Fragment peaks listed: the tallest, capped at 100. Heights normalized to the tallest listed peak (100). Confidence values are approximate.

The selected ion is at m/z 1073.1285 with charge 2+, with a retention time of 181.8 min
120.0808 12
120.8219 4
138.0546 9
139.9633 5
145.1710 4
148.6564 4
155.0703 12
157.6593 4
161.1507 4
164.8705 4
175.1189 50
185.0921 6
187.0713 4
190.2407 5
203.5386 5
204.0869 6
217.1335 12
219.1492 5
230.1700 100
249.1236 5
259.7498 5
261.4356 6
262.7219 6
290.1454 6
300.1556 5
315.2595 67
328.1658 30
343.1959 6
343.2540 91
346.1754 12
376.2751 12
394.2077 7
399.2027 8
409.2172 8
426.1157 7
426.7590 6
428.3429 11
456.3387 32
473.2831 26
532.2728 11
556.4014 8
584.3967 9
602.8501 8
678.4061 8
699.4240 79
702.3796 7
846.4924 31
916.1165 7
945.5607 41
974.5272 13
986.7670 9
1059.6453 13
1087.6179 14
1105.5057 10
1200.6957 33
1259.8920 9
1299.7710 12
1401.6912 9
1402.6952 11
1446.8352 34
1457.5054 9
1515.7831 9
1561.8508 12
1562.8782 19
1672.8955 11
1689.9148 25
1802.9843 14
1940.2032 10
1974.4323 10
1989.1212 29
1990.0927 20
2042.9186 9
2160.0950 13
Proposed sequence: [TMT6plex]-LIQDFVLLTTAVEVAQR, probability 0.99
Modifications: a TMT 6/10/11-plex tag on the N-terminus | Molecular formula: C95[13C]4H166N23[15N]O28 | Calculated mass: 2144.2408 Da | Error: +0.8 ppm | Intensity explained: 61% | From protein: SH3 domain-binding protein 4 (SH3BP4, Q9P0V3) | Species: Homo sapiens | Measured neutral mass: 2144.242 Da
Peak assignments: 230.1700 whole tag; 343.2540 b1; 699.4240 b4; 315.2595 a1; 175.1189 y1; 945.5607 b6; 1446.8352 y13; 1200.6957 y11; 456.3387 b2; 846.4924 b5; 473.2831 y4; 1689.9148 y15; 1087.6179 y10; 974.5272 y9; 120.0808 imm(F); 1561.8508 y14; 1299.7710 y12; 428.3429 a2; 1672.8955 y15-NH3; 584.3967 b3; 556.4014 a3; 300.1556 internal AVE

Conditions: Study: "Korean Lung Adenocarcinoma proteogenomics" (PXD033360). Source species: Homo sapiens. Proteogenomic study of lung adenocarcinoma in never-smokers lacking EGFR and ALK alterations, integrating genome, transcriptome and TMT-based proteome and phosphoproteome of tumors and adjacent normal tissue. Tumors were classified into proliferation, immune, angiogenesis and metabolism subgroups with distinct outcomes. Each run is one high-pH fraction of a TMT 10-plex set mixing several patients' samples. Sample conditions: material: lung tissue; clinical group: never-smoker lung adenocarcinoma without EGFR or ALK alteration; extract: tryptic peptides, high-pH reversed-phase fraction, global proteome; fraction: 22. Digestion enzyme: trypsin. The instrument in this experiment was Q Exactive; ions were fragmented by HCD.